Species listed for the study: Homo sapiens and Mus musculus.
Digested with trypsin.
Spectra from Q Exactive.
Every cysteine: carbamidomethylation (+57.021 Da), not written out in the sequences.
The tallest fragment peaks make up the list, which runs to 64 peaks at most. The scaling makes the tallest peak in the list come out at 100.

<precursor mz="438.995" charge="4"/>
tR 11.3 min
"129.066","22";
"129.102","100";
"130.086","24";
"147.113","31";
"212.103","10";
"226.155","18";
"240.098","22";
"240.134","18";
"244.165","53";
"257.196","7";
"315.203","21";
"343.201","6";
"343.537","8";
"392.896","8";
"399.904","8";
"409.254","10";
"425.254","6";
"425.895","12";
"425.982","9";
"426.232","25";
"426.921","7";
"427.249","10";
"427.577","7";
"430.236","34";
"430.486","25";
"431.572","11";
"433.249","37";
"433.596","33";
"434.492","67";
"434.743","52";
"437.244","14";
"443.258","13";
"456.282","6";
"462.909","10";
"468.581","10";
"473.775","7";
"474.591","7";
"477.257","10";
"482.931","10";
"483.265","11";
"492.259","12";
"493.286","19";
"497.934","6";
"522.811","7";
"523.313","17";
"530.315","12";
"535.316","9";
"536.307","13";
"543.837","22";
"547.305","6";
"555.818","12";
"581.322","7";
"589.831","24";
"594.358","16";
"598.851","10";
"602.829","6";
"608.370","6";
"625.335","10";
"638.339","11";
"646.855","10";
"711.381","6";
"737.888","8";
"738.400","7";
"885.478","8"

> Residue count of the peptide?
15 amino acid residues.

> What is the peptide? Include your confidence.
EQEKKPKKEANQAPK (0.99)

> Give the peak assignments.
y_1 = 147.113; y_2 = 244.165; y_3 = 315.203; y_4 = 443.258; y_8 = 885.478; y_10++ = 555.818; y_12+++ = 456.282; b_7++ = 434.743; y_1-H2O = 129.102; y_1-NH3 = 130.086; y_2-H2O = 226.155; y_4-NH3 = 426.232; y_10-NH3++ = 547.305; b_2-H2O = 240.098; b_5-H2O = 625.335; b_10-H2O++ = 589.831; b_11-H2O++ = 646.855; b_12-NH3++ = 711.381; p-H2O++++ = 434.492

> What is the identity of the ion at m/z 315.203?
mz=315.203; ion=y_3; description=the last 3 residues (APK), charge 1+

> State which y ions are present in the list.
y1, y2, y3, y4, y8, y10 and y12.

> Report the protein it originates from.
Leucine-rich repeat-containing protein 59 (LRRC59, Q96AG4, Homo sapiens), residues 212 to 226 (shared; other genes: 1).